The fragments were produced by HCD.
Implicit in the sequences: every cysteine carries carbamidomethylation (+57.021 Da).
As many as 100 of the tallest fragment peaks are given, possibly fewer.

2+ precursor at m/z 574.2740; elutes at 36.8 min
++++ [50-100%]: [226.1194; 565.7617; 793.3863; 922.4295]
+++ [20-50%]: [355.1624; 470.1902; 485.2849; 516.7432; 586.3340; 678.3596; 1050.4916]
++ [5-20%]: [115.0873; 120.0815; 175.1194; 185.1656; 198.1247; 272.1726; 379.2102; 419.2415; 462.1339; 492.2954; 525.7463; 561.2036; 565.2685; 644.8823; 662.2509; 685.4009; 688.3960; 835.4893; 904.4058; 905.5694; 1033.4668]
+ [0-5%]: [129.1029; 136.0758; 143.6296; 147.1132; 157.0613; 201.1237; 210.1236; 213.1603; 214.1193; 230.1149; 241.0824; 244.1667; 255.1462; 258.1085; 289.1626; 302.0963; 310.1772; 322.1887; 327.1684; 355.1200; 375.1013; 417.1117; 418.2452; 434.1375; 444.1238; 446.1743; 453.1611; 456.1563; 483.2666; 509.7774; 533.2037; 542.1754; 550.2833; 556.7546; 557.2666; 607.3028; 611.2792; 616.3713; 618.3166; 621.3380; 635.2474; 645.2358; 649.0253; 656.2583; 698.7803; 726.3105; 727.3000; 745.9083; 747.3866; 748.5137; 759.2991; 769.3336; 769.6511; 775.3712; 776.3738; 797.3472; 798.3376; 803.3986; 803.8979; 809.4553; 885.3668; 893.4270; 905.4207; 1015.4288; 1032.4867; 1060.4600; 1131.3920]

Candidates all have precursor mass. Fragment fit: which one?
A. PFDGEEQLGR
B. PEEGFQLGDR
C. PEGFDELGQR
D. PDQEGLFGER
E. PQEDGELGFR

Best fit: E
Compare the matched b and y ions: 3 for A, 3 for B, 3 for C, 6 for D and 15 for E.

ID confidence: 0.99
Peak annotations:
imm. F	120.0815
y1	175.1194
a2	198.1247
b2	226.1194
int(QE-CO)	230.1149
int(QE)	258.1085
y2	322.1887
a3	327.1684
b3	355.1624
y3	379.2102
b4-NH3	453.1611
b4	470.1902
y4	492.2954
y9-H2O^2+	516.7432
y9^2+	525.7463
p-H2O^2+	565.2685
p-NH3^2+	565.7617
y5	621.3380
b6	656.2583
y6	678.3596
b7	769.3336
y7-H2O	775.3712
y7	793.3863
y8	922.4295
y9-H2O	1032.4867
y9-NH3	1033.4668
y9	1050.4916